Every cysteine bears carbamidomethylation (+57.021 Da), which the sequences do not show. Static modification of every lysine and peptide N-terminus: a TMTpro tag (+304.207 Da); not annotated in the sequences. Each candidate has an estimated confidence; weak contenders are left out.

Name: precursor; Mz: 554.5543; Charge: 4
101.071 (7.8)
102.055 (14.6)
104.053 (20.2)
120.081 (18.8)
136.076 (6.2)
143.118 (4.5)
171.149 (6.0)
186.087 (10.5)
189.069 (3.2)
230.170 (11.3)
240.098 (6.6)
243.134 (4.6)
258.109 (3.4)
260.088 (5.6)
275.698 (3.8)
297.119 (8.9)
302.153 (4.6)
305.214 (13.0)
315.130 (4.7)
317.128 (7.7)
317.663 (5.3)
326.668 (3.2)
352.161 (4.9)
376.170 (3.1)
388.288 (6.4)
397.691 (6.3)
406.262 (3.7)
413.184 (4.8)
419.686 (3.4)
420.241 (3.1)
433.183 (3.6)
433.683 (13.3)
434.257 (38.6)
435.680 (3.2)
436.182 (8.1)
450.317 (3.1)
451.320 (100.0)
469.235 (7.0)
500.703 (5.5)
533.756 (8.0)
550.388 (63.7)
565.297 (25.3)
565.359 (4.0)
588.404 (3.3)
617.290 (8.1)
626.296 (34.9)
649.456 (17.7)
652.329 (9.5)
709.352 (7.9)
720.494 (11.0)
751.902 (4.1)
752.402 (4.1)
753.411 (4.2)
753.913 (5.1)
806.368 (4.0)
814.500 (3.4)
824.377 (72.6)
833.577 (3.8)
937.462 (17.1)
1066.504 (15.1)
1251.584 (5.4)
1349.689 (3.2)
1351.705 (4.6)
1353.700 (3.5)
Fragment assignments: 451.320 y1 | 550.388 y2 | 275.698 y2^2+ | 649.456 y3 | 720.494 y4 | 833.577 y5 | 434.257 b1 | 565.297 b2 | 652.329 b3 | 709.352 b4 | 824.377 b5 | 937.462 b6 | 1066.504 b7 | 1251.584 b9 | 806.368 b5-H2O | 406.262 a1 | 186.087 internal-QG | 189.069 internal-GM | 240.098 internal-EQ-H2O | 243.134 internal-LE | 258.109 internal-EQ | 260.088 internal-SGD | 297.119 internal-EQG-H2O | 302.153 internal-GML | 315.130 internal-EQG | 317.128 internal-QGM | 101.071 immonium Q | 102.055 immonium E | 104.053 immonium M | 305.214 intact tag
Possible sequences:
1) EMSGDLEQGMLAVVK | very high, 99%
Monoisotopic mass: 2214.1885 Da | Matched intensity: 70% | Cleavages seen: 13 of 14 | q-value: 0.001 | Source protein: Annexin A11 (Anxa11, P97384) | Organism: Mus musculus | Neutral mass: 2214.188 Da | Residues whose order the peaks leave open: Q8-G9

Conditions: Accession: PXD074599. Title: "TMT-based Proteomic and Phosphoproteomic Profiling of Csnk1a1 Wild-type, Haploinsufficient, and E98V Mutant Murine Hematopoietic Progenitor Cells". The material is from Mus musculus. The study profiles the proteome and phosphoproteome of murine hematopoietic progenitor cells carrying different Csnk1a1 genotypes: wild type, heterozygous floxed, Cre-excised haploinsufficient (modelling del(5q) MDS) and the E98V point mutant. All genotypes were multiplexed with TMTpro 16-plex labelling, and the pooled peptides were high-pH fractionated, with phosphopeptides enriched for the phosphoproteome. The peptides result from digestion with trypsin. Acquired on Orbitrap Exploris 480 with HCD.